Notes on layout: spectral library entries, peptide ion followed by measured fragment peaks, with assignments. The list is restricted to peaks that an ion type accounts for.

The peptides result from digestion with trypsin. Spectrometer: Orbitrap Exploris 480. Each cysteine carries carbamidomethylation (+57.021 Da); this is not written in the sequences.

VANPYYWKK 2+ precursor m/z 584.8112
129.1020	47% y1-H2O+
136.0757	38% immonium Y
143.1172	98% a2+
147.1123	23% y1+
171.1129	99% b2+
186.0871	22% int(AN)
261.1237	35% int(PY)
424.1873	39% int(PYY)
442.7342	46% y6++
461.2850	40% y3+
624.3517	24% y4+
884.4681	100% y6+
998.4987	34% y7+
1069.5596	23% y8+
Confidence: 99%